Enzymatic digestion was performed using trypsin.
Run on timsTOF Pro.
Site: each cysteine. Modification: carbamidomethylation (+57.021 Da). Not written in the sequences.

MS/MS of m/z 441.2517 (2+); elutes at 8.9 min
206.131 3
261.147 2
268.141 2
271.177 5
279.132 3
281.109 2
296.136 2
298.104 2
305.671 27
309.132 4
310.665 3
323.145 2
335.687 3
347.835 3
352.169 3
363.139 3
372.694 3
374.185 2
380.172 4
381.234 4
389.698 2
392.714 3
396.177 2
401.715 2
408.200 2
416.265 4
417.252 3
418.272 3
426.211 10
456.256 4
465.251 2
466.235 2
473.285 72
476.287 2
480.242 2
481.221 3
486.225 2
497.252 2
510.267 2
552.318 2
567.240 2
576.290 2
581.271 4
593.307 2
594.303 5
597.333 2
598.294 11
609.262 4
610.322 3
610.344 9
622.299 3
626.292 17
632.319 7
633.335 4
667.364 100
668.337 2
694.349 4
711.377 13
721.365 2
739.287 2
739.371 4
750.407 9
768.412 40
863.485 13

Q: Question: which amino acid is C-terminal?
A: R (arginine).

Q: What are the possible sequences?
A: LTGHGGALR
Confidence: 99%

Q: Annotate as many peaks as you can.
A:
416.265  y4
473.285  y5
610.344  y6
305.671  y6^2
667.364  y7
768.412  y8
466.235  b5
594.303  b7
271.177  y2-17
456.256  y5-17
593.307  y6-17
750.407  y8-18
576.290  b7-18
296.136  internal TGH
309.132  internal GHGG
323.145  internal HGGA